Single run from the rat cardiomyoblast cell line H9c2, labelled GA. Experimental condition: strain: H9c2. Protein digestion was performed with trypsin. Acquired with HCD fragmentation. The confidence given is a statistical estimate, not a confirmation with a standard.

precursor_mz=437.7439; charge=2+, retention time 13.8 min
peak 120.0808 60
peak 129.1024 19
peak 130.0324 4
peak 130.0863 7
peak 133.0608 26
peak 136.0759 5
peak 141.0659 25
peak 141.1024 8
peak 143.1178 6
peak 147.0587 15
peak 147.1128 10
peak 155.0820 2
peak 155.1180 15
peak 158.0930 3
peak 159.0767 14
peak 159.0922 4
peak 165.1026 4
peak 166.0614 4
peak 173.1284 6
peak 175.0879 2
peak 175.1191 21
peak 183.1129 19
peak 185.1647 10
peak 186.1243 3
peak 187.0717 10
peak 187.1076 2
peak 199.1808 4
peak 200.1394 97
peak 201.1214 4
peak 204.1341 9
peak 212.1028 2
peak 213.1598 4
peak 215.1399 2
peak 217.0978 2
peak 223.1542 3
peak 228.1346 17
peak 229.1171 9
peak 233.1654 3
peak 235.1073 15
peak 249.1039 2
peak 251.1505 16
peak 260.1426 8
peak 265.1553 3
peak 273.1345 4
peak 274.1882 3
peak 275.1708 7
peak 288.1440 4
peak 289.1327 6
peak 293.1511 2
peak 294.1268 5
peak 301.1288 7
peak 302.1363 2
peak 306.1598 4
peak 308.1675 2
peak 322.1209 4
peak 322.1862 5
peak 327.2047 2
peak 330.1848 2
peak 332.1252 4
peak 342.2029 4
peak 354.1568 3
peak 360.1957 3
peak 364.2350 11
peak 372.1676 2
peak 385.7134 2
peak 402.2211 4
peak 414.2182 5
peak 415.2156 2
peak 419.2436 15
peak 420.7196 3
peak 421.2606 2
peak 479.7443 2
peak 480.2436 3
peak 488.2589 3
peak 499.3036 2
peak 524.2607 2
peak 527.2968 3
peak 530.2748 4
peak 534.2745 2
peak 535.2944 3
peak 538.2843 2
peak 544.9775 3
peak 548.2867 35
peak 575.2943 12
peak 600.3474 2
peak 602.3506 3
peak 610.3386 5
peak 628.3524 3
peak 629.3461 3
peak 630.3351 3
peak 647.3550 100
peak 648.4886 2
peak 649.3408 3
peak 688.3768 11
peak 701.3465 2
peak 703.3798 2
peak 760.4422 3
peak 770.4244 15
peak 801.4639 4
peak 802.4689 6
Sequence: NIVELMR (near certain)
PTMs: none
Elemental formula: C37H67N11O11S
Calculated mass: 873.4742 Da
Share of listed intensity explained: 37%
Bonds covered: 6 of 6
Measured neutral mass: 873.473 Da
Peak assignments: y1-NH3 158.09; y1 175.12; a2 200.14; b2 228.13; y2-NH3 289.13; y2 306.16; b3 327.20; internal IVE 342.20; y3-NH3 402.22; y3 419.24; y4-H2O 530.27; y4 548.29; y5-H2O 629.35; y5-NH3 630.34; y5 647.36; y6 760.44